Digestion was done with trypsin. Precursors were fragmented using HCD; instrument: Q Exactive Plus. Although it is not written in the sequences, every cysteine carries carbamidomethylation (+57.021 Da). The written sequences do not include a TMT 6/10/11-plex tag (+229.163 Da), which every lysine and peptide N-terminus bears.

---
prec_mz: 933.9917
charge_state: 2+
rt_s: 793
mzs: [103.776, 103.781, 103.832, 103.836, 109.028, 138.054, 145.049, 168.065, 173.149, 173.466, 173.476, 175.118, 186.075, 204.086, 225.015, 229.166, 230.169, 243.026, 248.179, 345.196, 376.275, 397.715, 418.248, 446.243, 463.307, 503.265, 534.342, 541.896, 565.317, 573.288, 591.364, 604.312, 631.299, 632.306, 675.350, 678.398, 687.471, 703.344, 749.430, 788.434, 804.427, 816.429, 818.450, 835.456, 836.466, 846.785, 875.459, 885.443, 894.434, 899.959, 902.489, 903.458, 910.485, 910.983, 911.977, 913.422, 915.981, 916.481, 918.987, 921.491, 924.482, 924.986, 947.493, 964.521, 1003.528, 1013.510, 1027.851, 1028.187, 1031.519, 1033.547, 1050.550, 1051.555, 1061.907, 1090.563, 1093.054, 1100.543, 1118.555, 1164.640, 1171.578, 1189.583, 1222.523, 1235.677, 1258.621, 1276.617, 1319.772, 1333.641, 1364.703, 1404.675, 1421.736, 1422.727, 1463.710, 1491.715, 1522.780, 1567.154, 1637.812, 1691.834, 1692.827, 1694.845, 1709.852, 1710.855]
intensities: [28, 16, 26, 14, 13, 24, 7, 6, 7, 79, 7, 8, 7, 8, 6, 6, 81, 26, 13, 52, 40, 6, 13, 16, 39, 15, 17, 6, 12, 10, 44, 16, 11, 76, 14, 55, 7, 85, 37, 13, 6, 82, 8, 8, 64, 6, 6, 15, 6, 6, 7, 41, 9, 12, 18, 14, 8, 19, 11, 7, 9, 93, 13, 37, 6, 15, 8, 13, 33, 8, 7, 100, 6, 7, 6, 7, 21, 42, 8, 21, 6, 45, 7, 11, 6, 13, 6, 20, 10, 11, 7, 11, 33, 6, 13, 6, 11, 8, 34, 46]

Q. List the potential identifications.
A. DTGEALSQSASGASK (99%)

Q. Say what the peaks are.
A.
  1051.555 y9
  924.986 precursor-18^2+
  703.344 b5
  816.429 b6
  230.169 whole tag
  632.306 b4
  836.466 y7
  678.398 y5
  345.196 b1
  1235.677 y11
  591.364 y4
  1164.640 y10
  903.458 b7
  376.275 y1
  463.307 y2
  964.521 y8
  749.430 y6
  1031.519 b8
  1522.780 y14
  1118.555 b9
  1189.583 b10
  1404.675 b13
  534.342 y3
  604.312 a4
  446.243 b2
  503.265 b3
  885.443 b7-18
  1013.510 b8-18
  675.350 a5
  788.434 a6
  1333.641 b12
  418.248 a2
  947.493 y8-17
  1491.715 b14
  1422.727 y13 M+1
  1276.617 b11
  1421.736 y13
  818.450 y7-18
  1033.547 y9-18
  1171.578 b10-18
  1463.710 a14
  1100.543 b9-18
  1003.528 a8
  875.459 a7

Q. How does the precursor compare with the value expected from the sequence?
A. The error is -2.6 ppm relative to the theoretical m/z of 933.9941.

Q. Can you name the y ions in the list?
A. y1, y2, y3, y4, y5, y6, y7, y8, y9, y10, y11, y13 and y14.

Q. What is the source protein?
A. DNA ligase (CTHT_0069830, G0SHF4, Chaetomium thermophilum), residues 503 to 517.

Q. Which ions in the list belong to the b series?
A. b1, b2, b3, b4, b5, b6, b7, b8, b9, b10, b11, b12, b13 and b14.